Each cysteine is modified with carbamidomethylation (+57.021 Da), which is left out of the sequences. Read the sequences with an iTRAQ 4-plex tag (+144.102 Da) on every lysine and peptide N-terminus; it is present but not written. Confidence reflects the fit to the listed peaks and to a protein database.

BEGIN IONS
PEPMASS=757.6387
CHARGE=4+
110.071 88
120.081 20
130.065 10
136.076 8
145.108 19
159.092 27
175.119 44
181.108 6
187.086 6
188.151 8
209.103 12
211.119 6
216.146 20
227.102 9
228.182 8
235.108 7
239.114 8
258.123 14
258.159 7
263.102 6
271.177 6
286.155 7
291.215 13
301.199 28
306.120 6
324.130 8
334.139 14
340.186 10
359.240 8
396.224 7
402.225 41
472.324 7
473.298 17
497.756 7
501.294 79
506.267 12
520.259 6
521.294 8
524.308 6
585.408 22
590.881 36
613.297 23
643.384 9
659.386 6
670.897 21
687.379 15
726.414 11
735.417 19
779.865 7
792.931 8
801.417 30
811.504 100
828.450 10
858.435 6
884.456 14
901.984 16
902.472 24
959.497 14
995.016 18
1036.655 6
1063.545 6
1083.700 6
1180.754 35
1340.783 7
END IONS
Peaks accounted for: {"811.504": "y7", "110.071": "imm. H", "501.294": "b3", "175.119": "y1", "402.225": "b2", "590.881": "y9^2", "1180.754": "y9", "801.417": "b5", "159.092": "imm. W", "902.472": "b6", "613.297": "b9^2", "585.408": "y5", "670.897": "y10^2", "216.146": "b1", "120.081": "imm. F", "145.108": "intact tag", "735.417": "y11^2", "995.016": "y16^2", "473.298": "a3", "901.984": "y14^2", "687.379": "b4", "334.139": "int(ADF)", "884.456": "b6-18", "959.497": "y15^2", "209.103": "int(HA)", "726.414": "y11-18^2", "340.186": "int(PEL)", "828.450": "y13^2", "227.102": "int(PE)", "792.931": "y12^2", "324.130": "int(HAD)", "188.151": "a1", "359.240": "y3", "239.114": "int(TH)", "258.159": "int(WV-28)", "1340.783": "y10", "235.108": "int(DF-28)", "779.865": "b12^2", "286.155": "int(WV)", "472.324": "y4", "1063.545": "y17^2", "271.177": "y2-17", "1083.700": "y8", "524.308": "int(PELLA)", "211.119": "int(TH-28)", "263.102": "int(DF)", "181.108": "int(HA-28)"}
Candidates, best first: {"AWVWNTHADFADECPKPELLAIR": 0.99}
Error: -2.0 ppm
Explained intensity: 85%
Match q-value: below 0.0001
Protein: Ran-specific GTPase-activating protein (Ranbp1, P34022)
Location: 119-141
Species: Mus musculus
Neutral mass: 3026.526 Da

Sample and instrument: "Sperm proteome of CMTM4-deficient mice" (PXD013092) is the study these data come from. Species: Mus musculus. Sample conditions: material: sperm; itraq mix: Cmtm4 knockout and wild type. Digestion of the proteins employed trypsin. Spectra were acquired on Q Exactive.